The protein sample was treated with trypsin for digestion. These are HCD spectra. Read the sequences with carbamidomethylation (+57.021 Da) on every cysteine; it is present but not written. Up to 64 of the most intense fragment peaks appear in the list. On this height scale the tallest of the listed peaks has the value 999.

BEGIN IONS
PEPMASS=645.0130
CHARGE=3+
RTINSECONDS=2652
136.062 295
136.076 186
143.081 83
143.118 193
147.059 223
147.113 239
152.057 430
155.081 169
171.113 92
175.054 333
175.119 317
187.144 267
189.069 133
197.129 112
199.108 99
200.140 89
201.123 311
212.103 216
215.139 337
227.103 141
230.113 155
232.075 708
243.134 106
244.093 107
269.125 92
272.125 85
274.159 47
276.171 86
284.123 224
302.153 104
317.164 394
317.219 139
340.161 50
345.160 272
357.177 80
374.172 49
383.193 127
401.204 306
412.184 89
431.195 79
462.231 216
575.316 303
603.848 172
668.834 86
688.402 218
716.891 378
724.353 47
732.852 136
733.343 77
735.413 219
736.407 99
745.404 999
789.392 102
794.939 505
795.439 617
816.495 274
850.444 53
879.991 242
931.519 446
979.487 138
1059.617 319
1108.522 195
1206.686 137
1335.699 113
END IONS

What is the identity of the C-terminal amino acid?
R = arginine.

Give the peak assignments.
y1 at 175.119, y4 at 462.231, y5 at 575.316, y6 at 688.402, y7 at 816.495, y8 at 931.519, y9 at 1059.617, y10 at 1206.686, y10++ at 603.848, y12++ at 716.891, y13++ at 745.404, y14++ at 794.939, y16++ at 879.991, b1 at 175.054, b2 at 232.075, b3 at 345.160, b13++ at 736.407, a1 at 147.059, a3 at 317.164, GI-CO internal at 143.118, GP internal at 155.081, GI internal at 171.113, PE-CO internal at 199.108, LS internal at 201.123, PE internal at 227.103, FK internal at 276.171, GPE internal at 284.123, PEF internal at 374.172, VGPE internal at 383.193, LSAE internal at 401.204, GPEF internal at 431.195, y14++ M+1 at 795.439

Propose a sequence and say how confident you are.
(+43.01)-MGIVGPEFKDKLLSAER, firm

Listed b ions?
b1, b2, b3 and b13.

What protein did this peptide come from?
Plectin (PLEC, Q15149), residues 4130 to 4146.

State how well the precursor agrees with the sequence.
Error +1.7 ppm vs. calculated m/z 645.0119.